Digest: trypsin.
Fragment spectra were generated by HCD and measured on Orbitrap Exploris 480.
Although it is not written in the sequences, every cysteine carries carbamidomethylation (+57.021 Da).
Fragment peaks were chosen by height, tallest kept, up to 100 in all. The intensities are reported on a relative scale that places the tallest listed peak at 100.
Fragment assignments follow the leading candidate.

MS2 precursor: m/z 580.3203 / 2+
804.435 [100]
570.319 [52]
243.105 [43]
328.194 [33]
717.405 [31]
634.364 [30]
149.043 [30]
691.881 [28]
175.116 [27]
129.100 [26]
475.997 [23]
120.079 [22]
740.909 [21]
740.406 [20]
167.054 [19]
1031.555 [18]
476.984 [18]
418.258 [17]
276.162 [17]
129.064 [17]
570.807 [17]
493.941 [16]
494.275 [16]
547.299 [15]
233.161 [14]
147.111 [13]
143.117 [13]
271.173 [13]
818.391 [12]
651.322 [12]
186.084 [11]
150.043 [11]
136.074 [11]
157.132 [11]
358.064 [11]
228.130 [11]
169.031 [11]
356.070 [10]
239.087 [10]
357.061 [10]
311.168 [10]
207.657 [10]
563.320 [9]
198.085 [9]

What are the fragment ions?
147.111	y1 +K
418.258	y4 +TGI
547.299	y5 +E
717.405	y7 +GI
804.435	y8 +S
1031.555	y11 +GGI
129.064	b2 +GA
186.084	b3 +G
243.105	b4 +G
129.100	y1-H2O
228.130	int(GGI)

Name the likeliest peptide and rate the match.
{"GAGGISGIETGIK": "high, 99%"}

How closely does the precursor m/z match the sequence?
The deviation from the calculated m/z of 580.3195 is +1.4 ppm.